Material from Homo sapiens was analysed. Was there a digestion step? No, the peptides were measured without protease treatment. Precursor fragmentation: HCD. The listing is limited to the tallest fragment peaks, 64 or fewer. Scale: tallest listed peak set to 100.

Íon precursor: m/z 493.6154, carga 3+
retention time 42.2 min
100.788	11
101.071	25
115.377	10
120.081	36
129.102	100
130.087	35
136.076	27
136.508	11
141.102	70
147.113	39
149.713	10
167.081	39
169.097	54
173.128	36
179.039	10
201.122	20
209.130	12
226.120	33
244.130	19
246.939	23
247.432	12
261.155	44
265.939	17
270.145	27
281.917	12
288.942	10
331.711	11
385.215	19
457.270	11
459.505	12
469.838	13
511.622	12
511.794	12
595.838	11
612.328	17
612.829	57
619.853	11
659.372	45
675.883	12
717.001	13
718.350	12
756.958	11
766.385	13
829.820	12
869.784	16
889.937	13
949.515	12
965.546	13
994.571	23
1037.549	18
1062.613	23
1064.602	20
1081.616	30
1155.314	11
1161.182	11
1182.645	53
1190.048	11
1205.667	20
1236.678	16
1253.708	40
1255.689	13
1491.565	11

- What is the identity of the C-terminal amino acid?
  It is lysine (K).

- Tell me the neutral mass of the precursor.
  Subtract 1.00728 from the m/z and multiply the result by 3: 1477.824 Da.

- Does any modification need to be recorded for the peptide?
  No.

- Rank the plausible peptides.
  KPATSYVRTTINK (prob. 0.99)

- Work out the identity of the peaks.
  y1 +K	147.113
y2 +N	261.155
y8	994.571
y9 +S	1081.616
y10 +T	1182.645
y11 +A	1253.708
y12^2 +P	675.883
y1-18	129.102
y1-17	130.087
y2-17	244.130
y4-18	457.270
y11-17	1236.678
b2-17	209.130
internal-PAT	270.145
Y immonium	136.076

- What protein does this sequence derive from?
  Large ribosomal subunit protein eL28 (RPL28, P46779), residues 72 to 84.

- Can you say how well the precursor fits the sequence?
  Calculated m/z: 493.6157; error: -0.6 ppm.

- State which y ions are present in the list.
  y1, y2, y8, y9, y10, y11 and y12.